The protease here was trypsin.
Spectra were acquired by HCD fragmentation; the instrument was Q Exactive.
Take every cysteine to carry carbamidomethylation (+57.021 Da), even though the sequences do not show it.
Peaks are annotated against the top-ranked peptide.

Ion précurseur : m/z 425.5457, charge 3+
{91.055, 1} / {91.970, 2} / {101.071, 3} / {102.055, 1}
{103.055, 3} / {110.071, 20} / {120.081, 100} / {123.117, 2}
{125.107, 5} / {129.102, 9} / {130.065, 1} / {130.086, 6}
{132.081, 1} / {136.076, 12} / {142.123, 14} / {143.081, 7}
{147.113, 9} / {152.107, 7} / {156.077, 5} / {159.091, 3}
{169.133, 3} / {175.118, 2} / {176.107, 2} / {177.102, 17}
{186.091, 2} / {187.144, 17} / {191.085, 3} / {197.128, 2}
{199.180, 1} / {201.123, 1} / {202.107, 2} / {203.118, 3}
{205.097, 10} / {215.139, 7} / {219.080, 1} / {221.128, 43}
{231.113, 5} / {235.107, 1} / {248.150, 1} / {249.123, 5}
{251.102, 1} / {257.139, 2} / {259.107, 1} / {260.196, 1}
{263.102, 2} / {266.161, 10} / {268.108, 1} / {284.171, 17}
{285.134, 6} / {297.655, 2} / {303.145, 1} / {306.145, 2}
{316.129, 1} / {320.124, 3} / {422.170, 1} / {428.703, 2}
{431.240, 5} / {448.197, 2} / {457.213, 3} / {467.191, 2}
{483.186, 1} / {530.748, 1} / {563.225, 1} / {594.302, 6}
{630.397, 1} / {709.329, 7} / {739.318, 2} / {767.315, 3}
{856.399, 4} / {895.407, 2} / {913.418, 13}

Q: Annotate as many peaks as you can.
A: 110.07 -> imm H, 120.08 -> imm F, 129.10 -> y1-H2O, 130.09 -> y1-NH3, 136.08 -> imm Y, 147.11 -> y1, 177.10 -> internal FG-CO, 187.14 -> a2, 197.13 -> b2-H2O, 205.10 -> internal FG, 215.14 -> b2, 221.13 -> internal TF-CO, 231.11 -> internal TF-H2O, 235.11 -> internal FD-CO, 249.12 -> internal TF, 257.14 -> internal FH-CO, 263.10 -> internal FD, 266.16 -> y2-H2O, 284.17 -> y2, 285.13 -> internal FH, 297.66 -> y4 2+, 306.15 -> internal TFG, 320.12 -> internal GFD, 428.70 -> y6 2+, 431.24 -> y3, 448.20 -> internal YFH, 457.21 -> y7 2+, 467.19 -> internal FGFD, 483.19 -> internal GFDY, 530.75 -> y8 2+, 563.23 -> internal DYFH, 594.30 -> y4, 709.33 -> y5, 856.40 -> y6, 895.41 -> y7-H2O, 913.42 -> y7

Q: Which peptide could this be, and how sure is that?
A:
1. LTFGFDYFHK (0.99)

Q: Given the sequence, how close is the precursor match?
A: The m/z should be 425.5450 in theory, so the error is +1.7 ppm.